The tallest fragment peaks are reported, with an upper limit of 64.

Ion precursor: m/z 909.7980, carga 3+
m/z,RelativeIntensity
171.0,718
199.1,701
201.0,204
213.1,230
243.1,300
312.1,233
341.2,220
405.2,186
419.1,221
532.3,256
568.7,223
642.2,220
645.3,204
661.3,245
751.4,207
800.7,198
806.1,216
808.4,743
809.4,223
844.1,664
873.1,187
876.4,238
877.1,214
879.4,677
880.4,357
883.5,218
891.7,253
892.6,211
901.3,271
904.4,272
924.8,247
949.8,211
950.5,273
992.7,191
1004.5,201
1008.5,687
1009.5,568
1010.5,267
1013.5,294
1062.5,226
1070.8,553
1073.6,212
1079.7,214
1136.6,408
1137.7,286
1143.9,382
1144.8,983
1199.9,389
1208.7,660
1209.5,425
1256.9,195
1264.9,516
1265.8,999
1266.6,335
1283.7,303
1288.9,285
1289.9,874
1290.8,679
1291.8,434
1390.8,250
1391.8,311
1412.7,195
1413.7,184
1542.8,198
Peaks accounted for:
419.1  y3
532.3  y4
661.3  y5
808.4  y6
879.4  y7
1008.5  y8
1136.6  y9
1283.7  y10
1412.7  y11
891.7  y14 2+
949.8  y15 2+
1013.5  y16 2+
1070.8  y17 2+
1143.9  y18 2+
1208.7  y19 2+
806.1  y19 3+
1264.9  y20 2+
844.1  y20 3+
877.1  y21 3+
199.1  b2
312.1  b3
1073.6  b9
171.0  a2
809.4  y6 isotope
880.4  y7 isotope
1137.7  y9 isotope
1413.7  y11 isotope
Candidates:
* VVIEFNKDQLEEFKEAFELFD(-h2o)R (85%)
* anything else (15%)
Mods: dehydration on D21
Chemical formula: C127H187N29O38
Monoisotopic mass: 2726.3592 Da
Intensity explained: 47%
Cleavages seen: 18 of 21
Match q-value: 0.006
From protein: Myosin light chain 6B (MYL6B, P14649)
Protein's organism: Homo sapiens
Observed mass: 2726.372 Da

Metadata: The sample was taken from Homo sapiens. Experimental condition: material: skeletal muscle biopsy; clinical group: healthy (no neuromuscular disorder); extract: whole tissue protein lysate, tryptic digest. Proteins were subjected to digestion with trypsin. The spectra come from Orbitrap Fusion Lumos, and fragmentation was by HCD. MS2 resolution: low (0.5 m/z tolerance).